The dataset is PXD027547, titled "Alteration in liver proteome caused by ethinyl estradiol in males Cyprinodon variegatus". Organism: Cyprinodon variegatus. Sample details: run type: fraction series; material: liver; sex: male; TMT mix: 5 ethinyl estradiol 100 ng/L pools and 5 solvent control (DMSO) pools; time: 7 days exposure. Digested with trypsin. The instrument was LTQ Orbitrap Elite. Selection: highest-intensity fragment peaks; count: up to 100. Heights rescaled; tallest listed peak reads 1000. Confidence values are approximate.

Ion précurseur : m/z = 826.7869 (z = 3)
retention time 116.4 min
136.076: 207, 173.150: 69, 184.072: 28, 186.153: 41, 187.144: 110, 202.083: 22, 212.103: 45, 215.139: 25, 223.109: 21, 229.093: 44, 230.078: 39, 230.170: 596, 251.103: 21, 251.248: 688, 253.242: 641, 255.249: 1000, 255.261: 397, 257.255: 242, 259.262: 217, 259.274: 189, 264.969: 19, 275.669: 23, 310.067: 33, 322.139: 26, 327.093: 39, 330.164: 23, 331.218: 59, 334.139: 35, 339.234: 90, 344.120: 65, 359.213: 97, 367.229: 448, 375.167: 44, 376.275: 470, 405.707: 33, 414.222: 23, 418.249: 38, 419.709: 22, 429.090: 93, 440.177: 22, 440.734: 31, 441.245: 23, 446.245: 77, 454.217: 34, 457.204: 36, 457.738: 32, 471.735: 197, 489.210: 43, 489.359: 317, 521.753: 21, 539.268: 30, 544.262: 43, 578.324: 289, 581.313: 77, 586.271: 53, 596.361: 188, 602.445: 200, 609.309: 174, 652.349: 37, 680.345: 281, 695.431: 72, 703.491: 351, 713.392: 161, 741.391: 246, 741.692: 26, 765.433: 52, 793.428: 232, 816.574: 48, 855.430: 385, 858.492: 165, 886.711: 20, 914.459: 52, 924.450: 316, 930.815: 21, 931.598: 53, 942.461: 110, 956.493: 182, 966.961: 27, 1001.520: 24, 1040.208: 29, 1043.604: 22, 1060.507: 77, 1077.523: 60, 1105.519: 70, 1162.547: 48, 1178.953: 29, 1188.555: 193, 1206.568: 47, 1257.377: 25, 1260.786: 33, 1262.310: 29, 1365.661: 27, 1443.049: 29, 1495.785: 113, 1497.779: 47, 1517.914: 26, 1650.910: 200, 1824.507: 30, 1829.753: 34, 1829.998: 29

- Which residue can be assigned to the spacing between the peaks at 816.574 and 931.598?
  The step is 115.024; aspartate (D) has residue mass 115.027 and matches it.

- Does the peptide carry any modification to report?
  Yes, record a TMT 6/10/11-plex tag on the N-terminus and a TMT 6/10/11-plex tag on K17.

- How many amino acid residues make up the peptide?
  Peptide length = 17 residues.

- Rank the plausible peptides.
  (+229.16)-HPNYNSYTINNDITLIK(+229.16), confident, 99%

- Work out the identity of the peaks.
  136.076 [Imm-Y], 230.170 [intact tag], 330.164 [internal-DIT], 339.234 [a1], 344.120 [internal-NND], 367.229 [b1], 375.167 [internal-PNY], 376.275 [y1], 419.709 [b5-NH3^2+], 457.204 [internal-INND], 471.735 [b6^2+], 489.210 [internal-PNYN], 489.359 [y2], 544.262 [b7-H2O^2+], 578.324 [b3], 602.445 [y3], 703.491 [y4], 713.392 [a4], 741.391 [b4], 816.574 [y5], 855.430 [b5], 924.450 [b6-H2O], 931.598 [y6], 942.461 [b6], 1077.523 [a7], 1105.519 [b7], 1188.555 [b8-H2O], 1206.568 [b8]

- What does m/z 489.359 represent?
  That peak, m/z 489.359, is y2: the last 2 residues (IK), charge 1+.

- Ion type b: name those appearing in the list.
  b1, b3, b4, b5, b6, b7 and b8.

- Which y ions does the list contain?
  y1, y2, y3, y4, y5 and y6.